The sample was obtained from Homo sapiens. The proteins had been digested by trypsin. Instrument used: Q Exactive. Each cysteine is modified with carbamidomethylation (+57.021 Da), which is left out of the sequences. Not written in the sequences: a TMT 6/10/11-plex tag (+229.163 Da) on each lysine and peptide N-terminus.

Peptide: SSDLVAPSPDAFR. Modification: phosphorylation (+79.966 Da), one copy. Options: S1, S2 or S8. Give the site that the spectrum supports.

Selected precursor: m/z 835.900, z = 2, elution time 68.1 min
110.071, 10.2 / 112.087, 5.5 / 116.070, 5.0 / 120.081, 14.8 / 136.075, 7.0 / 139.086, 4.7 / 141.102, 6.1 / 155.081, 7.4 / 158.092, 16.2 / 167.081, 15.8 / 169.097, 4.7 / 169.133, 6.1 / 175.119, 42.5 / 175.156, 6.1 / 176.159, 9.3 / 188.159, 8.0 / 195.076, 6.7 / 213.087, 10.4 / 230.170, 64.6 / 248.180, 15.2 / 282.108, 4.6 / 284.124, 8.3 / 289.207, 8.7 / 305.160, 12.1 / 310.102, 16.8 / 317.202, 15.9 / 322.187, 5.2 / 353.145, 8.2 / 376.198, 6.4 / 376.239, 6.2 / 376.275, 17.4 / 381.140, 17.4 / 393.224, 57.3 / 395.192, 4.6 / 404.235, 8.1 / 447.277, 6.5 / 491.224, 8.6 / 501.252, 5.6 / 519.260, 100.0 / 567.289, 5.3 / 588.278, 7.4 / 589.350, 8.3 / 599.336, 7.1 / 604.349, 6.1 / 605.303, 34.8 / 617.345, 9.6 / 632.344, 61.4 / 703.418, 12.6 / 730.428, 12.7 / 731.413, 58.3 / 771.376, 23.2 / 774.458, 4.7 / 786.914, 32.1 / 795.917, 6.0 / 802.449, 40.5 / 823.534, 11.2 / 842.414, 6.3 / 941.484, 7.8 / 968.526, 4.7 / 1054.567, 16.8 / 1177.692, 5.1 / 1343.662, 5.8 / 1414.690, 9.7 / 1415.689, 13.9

Looking at b3 at 519.260, b4 at 632.344 and b5 at 731.413, the match is with S8, not with S2. It is S8, and not S1, that fits b3 at 519.260, b4 at 632.344 and b5 at 731.413. Result: site S8, SSDLVAPS[+79.9663]PDAFR.

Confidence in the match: confident, 99%
Peak annotations: 112.087 immonium R-NH3, 120.081 immonium F, 141.102 internal-AP-CO, 158.092 y1-NH3, 169.097 internal-AP, 175.119 y1, 213.087 internal-PD, 230.170 whole tag, 284.124 internal-PDA, 289.207 a1, 305.160 y2-NH3, 317.202 b1, 322.187 y2, 376.198 y3-NH3, 376.239 a2, 393.224 y3, 404.235 b2, 491.224 y4-NH3, 501.252 b3-H2O, 519.260 b3, 588.278 y5-NH3, 604.349 a4, 605.303 y5, 632.344 b4, 703.418 a5, 731.413 b5, 771.376 y7-H3PO4, 774.458 a6, 786.914 parent-H3PO4^2+, 802.449 b6, 842.414 y8-H3PO4, 941.484 y9-H3PO4, 968.526 b8-H3PO4, 1054.567 y10-H3PO4